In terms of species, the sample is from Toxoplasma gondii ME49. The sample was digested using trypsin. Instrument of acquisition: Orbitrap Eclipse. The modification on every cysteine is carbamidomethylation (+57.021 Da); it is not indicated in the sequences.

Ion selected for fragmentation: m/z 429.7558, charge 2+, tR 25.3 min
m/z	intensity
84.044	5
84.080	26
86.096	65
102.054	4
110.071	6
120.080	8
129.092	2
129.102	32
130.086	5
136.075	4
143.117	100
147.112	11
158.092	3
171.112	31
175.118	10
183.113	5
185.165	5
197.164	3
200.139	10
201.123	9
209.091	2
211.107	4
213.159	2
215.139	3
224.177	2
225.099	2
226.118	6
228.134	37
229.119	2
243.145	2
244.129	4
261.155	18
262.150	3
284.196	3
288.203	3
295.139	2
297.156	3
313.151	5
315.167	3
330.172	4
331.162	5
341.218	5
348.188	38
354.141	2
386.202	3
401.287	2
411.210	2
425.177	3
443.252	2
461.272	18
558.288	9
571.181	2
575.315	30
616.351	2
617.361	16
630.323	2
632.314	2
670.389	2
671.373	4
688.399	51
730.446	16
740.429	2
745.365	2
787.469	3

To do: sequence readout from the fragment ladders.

Precursor neutral mass is 857.497 Da (m/z 429.7558, charge state 2+).

y series from the C-terminal end, starting value H2O + H+ (19.018):
y1 147.112: +128.094 = K
y2 261.155: +114.043 = N
y3 348.188: +87.033 = S
y4 461.272: +113.084 = L/I
y5 575.315: +114.043 = N
y6 688.399: +113.084 = L/I
y7 787.469: +99.070 = V
Between the last y ion and the whole peptide (MH+): 71.04 = A

With a proton (1.007) as the starting point, the b ladder from the N-terminus reads:
b2 171.112: +170.105 = possibly A + V, or G + L/I
b3 284.196: +113.084 = L/I

AVLNISNK, calculated mass 857.497 Da, is the peptide that was matched. Caveat: nothing in these steps tells L from I.

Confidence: 99%
Peak labels:
a2 143.117
L/I immonium 86.096
y6 688.399
y3 348.188
internal-LN 228.134
y1-H2O 129.102
b2 171.112
y5 575.315
K-NH3 immonium 84.080
y2 261.155
y4 461.272
y1 147.112
internal-LN-CO 200.139
y5-NH3 558.288
internal-IS 201.123
y3-NH3 331.162
internal-IS-H2O 183.113
internal-VL-CO 185.165
internal-LNI 341.218
y1-NH3 130.086
y2-NH3 244.129
y6-NH3 671.373
y7 787.469
b3 284.196
internal-NIS 315.167
internal-NIS-H2O 297.156
y6-H2O 670.389
internal-VL 213.159
y2-H2O 243.145